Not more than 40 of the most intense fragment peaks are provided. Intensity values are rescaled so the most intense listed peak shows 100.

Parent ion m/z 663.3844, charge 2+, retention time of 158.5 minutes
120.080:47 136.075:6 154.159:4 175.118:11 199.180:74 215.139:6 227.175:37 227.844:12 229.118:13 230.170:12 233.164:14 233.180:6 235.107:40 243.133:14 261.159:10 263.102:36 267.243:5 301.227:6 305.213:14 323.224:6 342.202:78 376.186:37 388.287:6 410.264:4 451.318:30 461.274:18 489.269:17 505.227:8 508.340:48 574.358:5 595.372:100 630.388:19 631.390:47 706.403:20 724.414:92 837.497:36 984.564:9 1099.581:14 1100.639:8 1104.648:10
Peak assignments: 451.318 is y1, 508.340 is y2, 595.372 is y3, 724.414 is y4, 837.497 is y5, 984.564 is y6, 227.175 is b2, 342.202 is b3, 489.269 is b4, 706.403 is y4-H2O, 199.180 is a2, 461.274 is a4, 215.139 is int LE-CO, 229.118 is int ID, 233.164 is int FL-CO, 235.107 is int DF-CO, 243.133 is int LE, 261.159 is int FL, 263.102 is int DF, 376.186 is int IDF, 505.227 is int DFLE, 120.080 is Imm-F, 305.213 is tag ion
Sequence: LIDFLESGK(tmtpro)
Probability correct: 99%
Modified residues: a TMTpro tag on K9; Chemical formula: C55[13C]7H101N11[15N]2O18; Monoisotopic mass: 1324.7563 Da; Bonds covered: 7 of 8; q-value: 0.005; Order taken from the database: none

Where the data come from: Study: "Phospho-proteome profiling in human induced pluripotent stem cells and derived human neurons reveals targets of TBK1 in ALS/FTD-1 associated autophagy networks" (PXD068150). The specimen is from Homo sapiens. The proteins underwent trypsin digestion. These are HCD spectra.